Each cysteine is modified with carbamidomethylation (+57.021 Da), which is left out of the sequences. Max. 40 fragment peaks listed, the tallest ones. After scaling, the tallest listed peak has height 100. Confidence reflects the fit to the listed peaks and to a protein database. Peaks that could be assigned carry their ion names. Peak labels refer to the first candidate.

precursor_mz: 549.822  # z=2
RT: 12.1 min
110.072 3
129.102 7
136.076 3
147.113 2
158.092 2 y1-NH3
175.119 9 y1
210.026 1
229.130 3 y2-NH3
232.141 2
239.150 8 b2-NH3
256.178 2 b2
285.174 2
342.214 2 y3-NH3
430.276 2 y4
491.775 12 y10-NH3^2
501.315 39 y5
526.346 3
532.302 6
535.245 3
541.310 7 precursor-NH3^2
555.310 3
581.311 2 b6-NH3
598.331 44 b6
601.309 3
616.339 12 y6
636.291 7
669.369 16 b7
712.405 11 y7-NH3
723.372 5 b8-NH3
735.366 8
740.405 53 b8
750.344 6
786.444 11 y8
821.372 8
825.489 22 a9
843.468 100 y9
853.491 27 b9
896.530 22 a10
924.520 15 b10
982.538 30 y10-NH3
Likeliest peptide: VRGGIDAAIAR
Match confidence: 99%
Lower-ranked matches: none
Modifications: none
Monoisotopic mass: 1097.6305 Da
Cleavages seen: 8 of 10
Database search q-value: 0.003
Precursor neutral mass: 1097.629 Da
Cleavage: one end was not made by the enzyme
Order not shown by the fragments: V1-R2, G4-I5

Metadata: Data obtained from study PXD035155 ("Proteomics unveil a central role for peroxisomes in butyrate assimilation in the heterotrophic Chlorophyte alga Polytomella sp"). This sample is of Polytomella sp. SAG 198.80 origin. Experimental condition: strain: SAG 198.80; material: cells; medium: HBP medium with butyrate (1 gC/L); time: exponential growth phase. Peptides were produced with trypsin as the protease. The instrument in this experiment was Q Exactive HF.